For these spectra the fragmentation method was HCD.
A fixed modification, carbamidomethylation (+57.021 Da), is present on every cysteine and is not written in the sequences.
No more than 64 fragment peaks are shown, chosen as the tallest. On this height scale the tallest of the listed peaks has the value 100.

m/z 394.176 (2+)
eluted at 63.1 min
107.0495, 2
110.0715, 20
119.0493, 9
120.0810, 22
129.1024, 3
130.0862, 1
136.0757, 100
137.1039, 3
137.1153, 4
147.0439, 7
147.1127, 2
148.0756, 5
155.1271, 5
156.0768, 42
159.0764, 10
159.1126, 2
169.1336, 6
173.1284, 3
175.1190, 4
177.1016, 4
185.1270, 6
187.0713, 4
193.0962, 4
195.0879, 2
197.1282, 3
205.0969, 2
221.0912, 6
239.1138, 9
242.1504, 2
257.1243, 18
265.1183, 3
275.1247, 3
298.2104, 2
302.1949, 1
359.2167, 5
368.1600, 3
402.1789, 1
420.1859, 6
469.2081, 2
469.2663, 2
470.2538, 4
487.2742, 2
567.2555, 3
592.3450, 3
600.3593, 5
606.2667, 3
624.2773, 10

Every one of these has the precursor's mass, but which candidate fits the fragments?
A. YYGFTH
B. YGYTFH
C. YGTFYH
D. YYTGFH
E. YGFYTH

Answer: E

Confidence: 0.98
Annotated peaks: {"156.0768": "y1 +H", "257.1243": "y2 +T", "420.1859": "y3 +Y", "567.2555": "y4 +F", "624.2773": "y5 +G", "221.0912": "b2 +YG", "368.1600": "b3 +F", "239.1138": "y2-H2O", "402.1789": "y3-H2O", "275.1247": "y4-H2O++", "606.2667": "y5-H2O", "193.0962": "a2", "177.1016": "int(GF-CO)", "205.0969": "int(GF)", "265.1183": "int(YT)", "469.2081": "int(GFYT)", "110.0715": "immonium H", "120.0810": "immonium F", "136.0757": "immonium Y"}